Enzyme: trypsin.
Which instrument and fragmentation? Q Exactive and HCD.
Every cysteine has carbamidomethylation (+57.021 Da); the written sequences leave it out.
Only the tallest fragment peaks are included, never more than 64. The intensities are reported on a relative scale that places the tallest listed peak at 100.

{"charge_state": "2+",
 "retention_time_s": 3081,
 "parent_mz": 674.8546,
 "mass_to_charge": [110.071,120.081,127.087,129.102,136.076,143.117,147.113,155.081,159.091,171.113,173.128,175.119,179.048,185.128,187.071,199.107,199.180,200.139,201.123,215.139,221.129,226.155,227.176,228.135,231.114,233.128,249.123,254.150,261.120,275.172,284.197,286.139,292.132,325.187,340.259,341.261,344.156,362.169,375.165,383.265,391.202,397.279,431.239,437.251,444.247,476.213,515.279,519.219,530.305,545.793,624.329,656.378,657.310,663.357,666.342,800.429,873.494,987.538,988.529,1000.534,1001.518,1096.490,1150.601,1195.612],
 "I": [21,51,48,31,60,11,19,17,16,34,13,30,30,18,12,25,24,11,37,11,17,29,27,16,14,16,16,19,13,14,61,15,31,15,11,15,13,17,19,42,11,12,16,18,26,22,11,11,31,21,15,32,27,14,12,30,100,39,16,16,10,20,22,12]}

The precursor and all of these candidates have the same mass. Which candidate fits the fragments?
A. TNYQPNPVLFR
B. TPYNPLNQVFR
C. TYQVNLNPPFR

Answer B: TPYNPLNQVFR.

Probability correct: 99%
Ions assigned: 175.12 is y(1); 663.36 is y(5); 873.49 is y(7); 437.25 is y(7)++; 987.54 is y(8); 1150.60 is y(9); 624.33 is y(10)++; 199.11 is b(2); 362.17 is b(3); 476.21 is b(4); 171.11 is a(2); 666.34 is parent-NH3++; 325.19 is int. NPL; 375.17 is int. PYN; 120.08 is immonium F; 136.08 is immonium Y